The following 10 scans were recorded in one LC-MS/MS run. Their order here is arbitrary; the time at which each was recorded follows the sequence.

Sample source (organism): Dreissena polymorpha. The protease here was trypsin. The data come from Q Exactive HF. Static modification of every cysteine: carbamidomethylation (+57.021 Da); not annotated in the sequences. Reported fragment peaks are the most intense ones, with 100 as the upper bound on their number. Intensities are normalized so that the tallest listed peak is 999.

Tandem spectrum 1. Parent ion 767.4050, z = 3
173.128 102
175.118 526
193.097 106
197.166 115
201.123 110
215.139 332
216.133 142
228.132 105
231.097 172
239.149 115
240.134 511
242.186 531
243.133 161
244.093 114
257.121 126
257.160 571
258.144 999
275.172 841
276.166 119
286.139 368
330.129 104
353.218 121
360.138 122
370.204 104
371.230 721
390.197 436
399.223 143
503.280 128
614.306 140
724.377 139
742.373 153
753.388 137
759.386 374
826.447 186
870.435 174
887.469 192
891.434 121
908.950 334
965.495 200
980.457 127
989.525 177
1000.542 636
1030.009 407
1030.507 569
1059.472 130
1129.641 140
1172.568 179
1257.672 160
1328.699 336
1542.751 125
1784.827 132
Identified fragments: y2+ +QK 275.172; y3+ +D 390.197; y4+ +L 503.280; y6+ +QQ 759.386; y7+ +Q 887.469; y8+ +L 1000.542; y10+ +EK 1257.672; y11+ +A 1328.699; y15++ 908.950; y16++ +L 965.495; y17++ +E 1030.009; b2+ +IK 242.186; b3+ +E 371.230; b10+ 1172.568; y2-H2O+ 257.160; y2-NH3+ 258.144; y5-NH3+ 614.306; y6-NH3+ 742.373; y7-NH3+ 870.435; b3-H2O+ 353.218; b14-H2O++ 826.447; int(LT) 215.139; int(TE) 231.097; int(EL) 243.133; int(DQ) 244.093; int(EEA) 330.129; int(TEE) 360.138; y17++ isotope 1030.507
Best hit: IKELTEEEAEKLQQQLDQK
Assignment confidence: 0.99
RT (min): 52.6

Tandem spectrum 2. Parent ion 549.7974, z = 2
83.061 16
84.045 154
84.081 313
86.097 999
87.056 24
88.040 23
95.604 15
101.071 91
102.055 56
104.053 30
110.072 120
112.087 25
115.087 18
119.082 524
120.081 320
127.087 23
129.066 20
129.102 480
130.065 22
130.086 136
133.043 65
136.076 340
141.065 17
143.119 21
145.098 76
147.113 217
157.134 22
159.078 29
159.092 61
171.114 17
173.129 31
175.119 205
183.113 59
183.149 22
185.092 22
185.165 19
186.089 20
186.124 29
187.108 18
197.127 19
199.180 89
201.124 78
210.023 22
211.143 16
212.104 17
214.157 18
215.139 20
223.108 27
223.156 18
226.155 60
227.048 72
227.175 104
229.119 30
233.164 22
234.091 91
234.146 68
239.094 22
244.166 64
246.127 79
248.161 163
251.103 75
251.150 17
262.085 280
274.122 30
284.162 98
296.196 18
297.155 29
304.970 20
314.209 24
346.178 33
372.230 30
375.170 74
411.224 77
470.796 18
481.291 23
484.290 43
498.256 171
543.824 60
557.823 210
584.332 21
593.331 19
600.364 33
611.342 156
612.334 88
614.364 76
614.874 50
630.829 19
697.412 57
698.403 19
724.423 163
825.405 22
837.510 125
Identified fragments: y1+ +K 147.113; y2+ +T 248.161; y3+ +Y 411.224; y4+ +S 498.256; y5+ +I 611.342; y6+ +L 724.423; y7+ +L 837.510; b2+ +TC 262.085; b3+ +L 375.170; y1-H2O+ 129.102; y1-NH3+ 130.086; y5-H2O+ 593.331; a2+ 234.091; int(LIS-H2O) 296.196; int(LIS) 314.209; imm(K-NH3) 84.081; imm(L/I) 86.097; imm(C(cam)) 133.043; imm(Y) 136.076
Best hit: TCLLISYTK
Assignment confidence: 0.99
RT (min): 54.1

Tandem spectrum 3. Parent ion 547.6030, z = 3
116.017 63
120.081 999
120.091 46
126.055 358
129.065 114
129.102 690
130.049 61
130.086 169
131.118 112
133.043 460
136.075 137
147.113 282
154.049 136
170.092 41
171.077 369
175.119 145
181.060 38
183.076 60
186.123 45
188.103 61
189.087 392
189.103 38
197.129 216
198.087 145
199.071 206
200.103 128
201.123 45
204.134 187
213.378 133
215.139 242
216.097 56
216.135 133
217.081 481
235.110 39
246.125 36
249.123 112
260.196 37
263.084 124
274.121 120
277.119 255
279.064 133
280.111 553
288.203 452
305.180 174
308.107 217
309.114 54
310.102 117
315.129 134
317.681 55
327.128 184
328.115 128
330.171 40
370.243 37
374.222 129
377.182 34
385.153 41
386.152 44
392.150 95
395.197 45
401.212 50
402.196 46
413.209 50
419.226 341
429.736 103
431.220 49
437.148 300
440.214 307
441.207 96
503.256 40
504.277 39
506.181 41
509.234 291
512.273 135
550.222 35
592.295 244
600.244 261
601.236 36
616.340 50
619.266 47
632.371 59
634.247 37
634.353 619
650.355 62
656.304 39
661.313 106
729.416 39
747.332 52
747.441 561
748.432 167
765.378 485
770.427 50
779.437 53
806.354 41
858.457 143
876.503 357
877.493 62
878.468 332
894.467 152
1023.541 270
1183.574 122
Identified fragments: y1+ +K 147.113; y2+ +G 204.134; y3+ +T 305.180; y4+ +N 419.226; y6+ +SK 634.353; y6++ 317.681; y7+ +L 747.441; y7++ 374.222; y9+ +FE 1023.541; y9++ 512.273; y10+ +C 1183.574; y10++ 592.295; b2+ +QS 216.097; y1-H2O+ 129.102; y1-NH3+ 130.086; y2-H2O+ 186.123; y4-H2O+ 401.212; y4-NH3+ 402.196; y6-H2O+ 616.340; y7-H2O+ 729.416; y8-H2O+ 858.457; y8-H2O++ 429.736; b2-H2O+ 198.087; b2-NH3+ 199.071; b3-H2O+ 327.128; b3-NH3+ 328.115; b4-H2O+ 440.214; b5-H2O+ 600.244; b5-NH3+ 601.236; a2+ 188.103; int(CFE) 437.148; imm(F) 120.081; imm(C(cam)) 133.043
Best hit: QSEICFELSKNTGK
Assignment confidence: 0.99
RT (min): 42.8

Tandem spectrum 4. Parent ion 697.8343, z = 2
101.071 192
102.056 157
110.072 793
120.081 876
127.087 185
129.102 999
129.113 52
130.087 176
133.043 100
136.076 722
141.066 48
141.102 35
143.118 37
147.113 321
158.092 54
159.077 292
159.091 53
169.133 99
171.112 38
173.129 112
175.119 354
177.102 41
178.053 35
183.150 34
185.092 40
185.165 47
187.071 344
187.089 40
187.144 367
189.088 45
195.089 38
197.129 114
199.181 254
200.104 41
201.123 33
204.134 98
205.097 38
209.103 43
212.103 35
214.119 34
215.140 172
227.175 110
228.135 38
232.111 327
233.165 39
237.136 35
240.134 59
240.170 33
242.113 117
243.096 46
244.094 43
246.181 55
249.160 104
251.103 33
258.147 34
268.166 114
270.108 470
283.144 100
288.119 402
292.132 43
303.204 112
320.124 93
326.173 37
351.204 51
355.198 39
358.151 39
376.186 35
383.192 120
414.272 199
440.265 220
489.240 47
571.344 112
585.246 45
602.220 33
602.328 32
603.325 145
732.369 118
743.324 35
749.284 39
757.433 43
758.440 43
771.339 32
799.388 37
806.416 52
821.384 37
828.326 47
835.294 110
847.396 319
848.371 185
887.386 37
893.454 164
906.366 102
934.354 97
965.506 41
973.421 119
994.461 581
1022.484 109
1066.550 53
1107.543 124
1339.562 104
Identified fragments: y1+ +K 147.113; y2+ +V 246.181; y3+ +G 303.204; y4+ +H 440.265; y5+ +Y 603.325; y6+ +E 732.369; y7+ +D 847.396; y8+ +F 994.461; y9+ +L 1107.543; b2+ +DA 187.071; b3+ +T 288.119; y1-H2O+ 129.102; y1-NH3+ 130.087; b3-H2O+ 270.108; b4-H2O+ 383.192; a2+ 159.077; int(TL-CO) 187.144; int(HG) 195.089; int(TL-H2O) 197.129; int(TL) 215.140; int(YHG) 358.151; int(LFD) 376.186; imm(E) 102.056; imm(H) 110.072; imm(F) 120.081; imm(Y) 136.076
Best hit: DATLFDEYHGVK
Assignment confidence: 0.99
RT (min): 52.5

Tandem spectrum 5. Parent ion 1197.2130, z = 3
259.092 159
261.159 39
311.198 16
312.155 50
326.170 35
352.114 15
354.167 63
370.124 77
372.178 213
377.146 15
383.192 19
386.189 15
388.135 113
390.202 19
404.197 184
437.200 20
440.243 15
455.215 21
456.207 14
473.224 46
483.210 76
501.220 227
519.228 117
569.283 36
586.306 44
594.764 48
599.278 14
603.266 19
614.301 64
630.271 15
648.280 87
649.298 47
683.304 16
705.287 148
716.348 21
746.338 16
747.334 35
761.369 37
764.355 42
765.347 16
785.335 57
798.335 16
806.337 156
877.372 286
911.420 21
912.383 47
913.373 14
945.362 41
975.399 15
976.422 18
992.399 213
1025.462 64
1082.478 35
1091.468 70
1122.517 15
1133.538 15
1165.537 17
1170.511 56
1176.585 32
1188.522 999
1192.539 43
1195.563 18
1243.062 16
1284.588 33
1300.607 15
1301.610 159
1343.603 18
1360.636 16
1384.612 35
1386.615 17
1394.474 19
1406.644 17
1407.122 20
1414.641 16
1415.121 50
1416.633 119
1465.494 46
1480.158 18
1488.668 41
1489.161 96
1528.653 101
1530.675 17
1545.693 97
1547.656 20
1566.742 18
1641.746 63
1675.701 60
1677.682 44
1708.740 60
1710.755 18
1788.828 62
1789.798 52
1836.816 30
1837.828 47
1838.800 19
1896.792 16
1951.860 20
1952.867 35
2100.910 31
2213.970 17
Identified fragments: y3+ +CPK 404.197; y4+ +D 519.228; y6+ +GE 705.287; y7+ +T 806.337; y8+ +A 877.372; y9+ +D 992.399; y10+ +V 1091.468; y11+ +P 1188.522; y11++ 594.764; y12+ +I 1301.610; y13+ +D 1416.633; y15+ +YE 1708.740; y17+ +DK 1951.860; y25++ 1386.615; y26++ +G 1415.121; y27++ +F 1488.668; b3+ +IEE 372.178; b4+ +E 501.220; b5+ +L 614.301; b6+ +F 761.369; y11-H2O+ 1170.511; y12-NH3+ 1284.588; y14-NH3+ 1528.653; y27-NH3++ 1480.158; b3-H2O+ 354.167; b4-H2O+ 483.210; b13-NH3+ 1360.636; a4+ 473.224; a5+ 586.306; int(EE) 259.092; int(LF) 261.159; int(PVD) 312.155; int(DIP) 326.170; int(EEE-H2O) 370.124; int(NFD) 377.146; int(PVDA) 383.192; int(EEE) 388.135; int(ELF) 390.202; int(EDIP) 455.215; y27++ isotope 1489.161; y17+ isotope 1952.867
Best hit: IEEELFGSSNTGINFDKYEDIPVDATGEDCPK
Assignment confidence: 0.99
RT (min): 76.1

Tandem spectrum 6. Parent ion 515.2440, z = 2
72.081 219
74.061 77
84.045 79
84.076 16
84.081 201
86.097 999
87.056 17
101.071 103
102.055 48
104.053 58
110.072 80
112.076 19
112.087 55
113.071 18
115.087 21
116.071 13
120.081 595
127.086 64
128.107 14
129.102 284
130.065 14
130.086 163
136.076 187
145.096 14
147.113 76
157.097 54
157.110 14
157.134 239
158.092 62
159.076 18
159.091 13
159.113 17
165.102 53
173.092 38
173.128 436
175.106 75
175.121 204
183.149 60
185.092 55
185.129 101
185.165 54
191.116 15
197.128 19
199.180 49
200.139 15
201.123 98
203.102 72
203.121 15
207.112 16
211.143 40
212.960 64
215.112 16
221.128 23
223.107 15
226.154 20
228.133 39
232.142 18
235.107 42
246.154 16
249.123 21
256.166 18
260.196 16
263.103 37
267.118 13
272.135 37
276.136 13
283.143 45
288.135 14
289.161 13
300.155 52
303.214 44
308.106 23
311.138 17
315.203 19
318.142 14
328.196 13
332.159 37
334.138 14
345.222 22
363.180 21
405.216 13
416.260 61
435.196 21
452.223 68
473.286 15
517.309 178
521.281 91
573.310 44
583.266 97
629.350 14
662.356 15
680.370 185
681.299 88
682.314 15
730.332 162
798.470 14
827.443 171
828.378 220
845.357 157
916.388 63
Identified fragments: y1+ +R 175.121; y2+ +N 289.161; y3+ +Y 452.223; y4+ +M 583.266; y5+ +F 730.332; y6+ +D 845.357; y7+ +A 916.388; b2+ +LA 185.129; b3+ +D 300.155; y1-NH3+ 158.092; y2-NH3+ 272.135; y3-NH3+ 435.196; a2+ 157.134; int(DF-CO) 235.107; int(DF) 263.103; int(ADF) 334.138; imm(L/I) 86.097; imm(N) 87.056; imm(M) 104.053; imm(R-NH3) 112.087; imm(F) 120.081; imm(Y) 136.076
Best hit: LADFMYNR
Assignment confidence: 0.99
RT (min): 51.0

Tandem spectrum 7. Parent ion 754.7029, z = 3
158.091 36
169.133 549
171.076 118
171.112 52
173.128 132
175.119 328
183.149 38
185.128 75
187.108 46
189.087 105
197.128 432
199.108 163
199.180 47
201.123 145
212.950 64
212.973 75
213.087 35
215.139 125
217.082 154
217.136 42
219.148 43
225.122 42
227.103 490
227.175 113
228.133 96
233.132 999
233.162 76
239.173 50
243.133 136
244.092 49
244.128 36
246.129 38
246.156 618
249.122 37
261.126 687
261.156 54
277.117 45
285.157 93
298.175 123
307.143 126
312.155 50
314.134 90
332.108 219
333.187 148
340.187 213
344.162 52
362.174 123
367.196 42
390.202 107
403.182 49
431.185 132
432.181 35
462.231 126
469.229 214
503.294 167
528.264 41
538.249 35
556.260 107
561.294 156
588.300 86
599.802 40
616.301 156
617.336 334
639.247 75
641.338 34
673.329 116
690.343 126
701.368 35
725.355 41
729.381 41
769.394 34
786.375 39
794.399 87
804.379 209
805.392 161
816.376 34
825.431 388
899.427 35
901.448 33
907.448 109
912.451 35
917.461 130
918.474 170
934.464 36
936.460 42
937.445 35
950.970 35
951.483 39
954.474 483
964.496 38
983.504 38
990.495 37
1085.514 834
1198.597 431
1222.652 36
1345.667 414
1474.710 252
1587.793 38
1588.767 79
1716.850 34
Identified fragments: y1+ +R 175.119; y2+ +A 246.156; y3+ +S 333.187; y5+ +GI 503.294; y6+ +N 617.336; y8+ +AH 825.431; y9+ +E 954.474; y10+ +M 1085.514; y11+ +I 1198.597; y11++ 599.802; y12+ +F 1345.667; y13+ +E 1474.710; y14+ +L 1587.793; y14++ 794.399; y15+ +E 1716.850; y16++ +P 907.448; y17++ +S 950.970; b2+ +M[Oxidation]L 261.126; b3+ +T 362.174; y1-NH3+ 158.091; y9-H2O+ 936.460; y9-NH3+ 937.445; y9-NH3++ 469.229; b2-CH4SO+ 197.128; b3-CH4SO+ 298.175; b3-H2O+ 344.162; a2+ 233.132; int(TS-H2O) 171.076; int(GI) 171.112; int(IS-CO) 173.128; int(TS) 189.087; int(PE-CO) 199.108; int(IS) 201.123; int(LT) 215.139; int(EL-H2O) 225.122; int(PE) 227.103; int(EL) 243.133; int(EF-CO) 249.122; int(EF) 277.117; int(NGI) 285.157; int(SPE) 314.134; int(PEL) 340.187; int(LEF) 390.202; int(PELEF) 616.301; int(PELEFI) 729.381
Best hit: M[Oxidation]LTSPELEFIMEAHNGISAR
Assignment confidence: 0.99
RT (min): 74.8

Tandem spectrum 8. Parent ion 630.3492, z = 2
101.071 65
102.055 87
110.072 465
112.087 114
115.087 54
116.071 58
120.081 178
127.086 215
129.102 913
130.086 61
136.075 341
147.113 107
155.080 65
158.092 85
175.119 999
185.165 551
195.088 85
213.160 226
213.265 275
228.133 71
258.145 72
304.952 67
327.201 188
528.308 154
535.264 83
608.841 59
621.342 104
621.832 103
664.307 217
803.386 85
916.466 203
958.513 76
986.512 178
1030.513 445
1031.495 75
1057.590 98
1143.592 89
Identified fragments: y1+ +R 175.119; y4+ +CTV 535.264; y5+ +E 664.307; b2+ +VL 213.160; b3+ +N 327.201; b8+ 986.512; y1-NH3+ 158.092; y6-NH3+ 803.386; y7-NH3+ 916.466; y8-NH3+ 1030.513; y9-NH3+ 1143.592; a2+ 185.165; a8+ 958.513; precursor-H2O++ 621.342; precursor-NH3++ 621.832; int(LN) 228.133; imm(E) 102.055; imm(R-NH3) 112.087
Best hit: VLNLRECTVR
Assignment confidence: 0.99
RT (min): 33.9

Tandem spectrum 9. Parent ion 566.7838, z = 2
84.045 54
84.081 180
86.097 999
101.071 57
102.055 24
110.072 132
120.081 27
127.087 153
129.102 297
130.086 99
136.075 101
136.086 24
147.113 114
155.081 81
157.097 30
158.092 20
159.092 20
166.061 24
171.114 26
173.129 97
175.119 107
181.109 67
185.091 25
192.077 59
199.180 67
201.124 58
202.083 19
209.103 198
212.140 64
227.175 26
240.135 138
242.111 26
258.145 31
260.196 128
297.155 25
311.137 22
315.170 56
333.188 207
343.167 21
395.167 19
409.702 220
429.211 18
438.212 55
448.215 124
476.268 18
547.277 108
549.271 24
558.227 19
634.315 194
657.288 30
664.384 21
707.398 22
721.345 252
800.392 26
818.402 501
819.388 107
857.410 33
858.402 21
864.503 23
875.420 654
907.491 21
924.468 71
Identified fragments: y1+ +R 175.119; y3+ +SA 333.188; y4+ +D 448.215; y5+ +V 547.277; y6+ +S 634.315; y7+ +S 721.345; y8+ +P 818.402; y8++ 409.702; y9+ +G 875.420; y9++ 438.212; b3+ +GSI 258.145; b4+ +G 315.170; y1-NH3+ 158.092; y9-H2O+ 857.410; y9-NH3+ 858.402; y9-H2O++ 429.211; b3-H2O+ 240.135; b4-H2O+ 297.155; int(GP-CO) 127.087; int(GP) 155.081; int(PS-CO) 157.097; int(IG) 171.114; int(SI-CO) 173.129; int(PS) 185.091; int(SI) 201.124; int(GPS) 242.111; imm(L/I) 86.097
Best hit: GSIGPSSVDSAR
Assignment confidence: 0.99
Likely interfering peptide: AHADYVTDLK (2+), giving y1+ 147.113; b2+ 209.103; y2+ 260.196; b4+ 395.167; y4+ 476.268; b5+ 558.227; y8+ 924.468
RT (min): 29.6

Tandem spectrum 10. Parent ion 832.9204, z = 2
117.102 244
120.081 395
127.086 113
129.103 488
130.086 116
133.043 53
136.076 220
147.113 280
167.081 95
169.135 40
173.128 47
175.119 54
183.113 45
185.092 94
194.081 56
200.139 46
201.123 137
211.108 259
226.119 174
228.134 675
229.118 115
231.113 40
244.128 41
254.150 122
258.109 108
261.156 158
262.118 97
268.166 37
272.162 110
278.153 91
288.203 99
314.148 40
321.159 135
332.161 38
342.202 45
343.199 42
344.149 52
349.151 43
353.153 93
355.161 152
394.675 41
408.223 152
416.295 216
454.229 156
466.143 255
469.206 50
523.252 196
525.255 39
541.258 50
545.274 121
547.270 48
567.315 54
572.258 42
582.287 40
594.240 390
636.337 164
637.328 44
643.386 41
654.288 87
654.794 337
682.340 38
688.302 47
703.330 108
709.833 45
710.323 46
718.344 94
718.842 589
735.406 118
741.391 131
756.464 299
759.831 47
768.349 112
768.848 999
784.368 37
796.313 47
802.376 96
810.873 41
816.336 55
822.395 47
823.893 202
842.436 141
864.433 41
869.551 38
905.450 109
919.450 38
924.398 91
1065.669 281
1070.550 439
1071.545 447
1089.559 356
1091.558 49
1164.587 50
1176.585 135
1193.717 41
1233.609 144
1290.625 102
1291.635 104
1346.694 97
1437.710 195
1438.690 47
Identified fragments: y1+ +K 147.113; y2+ +N 261.156; y3+ +F 408.223; y4+ +D 523.252; y5+ +L 636.337; y6+ +V 735.406; y7+ +E 864.433; y9+ +PQ 1089.559; y9++ 545.274; y10+ +S 1176.585; y11+ +N 1290.625; y12+ +F 1437.710; b2+ +VQ 228.134; y1-H2O+ 129.103; y1-NH3+ 130.086; y2-NH3+ 244.128; y9-H2O+ 1071.545; b2-NH3+ 211.108; b7-NH3+ 784.368; a2+ 200.139; int(EVL) 342.202; int(FNS) 349.151; int(PQE) 355.161; int(PQEV) 454.229; int(PQEVL) 567.315; int(PQEVLD) 682.340; imm(F) 120.081; y11+ isotope 1291.635
Best hit: VQFNSPQEVLDFNK
Assignment confidence: 0.99
RT (min): 69.3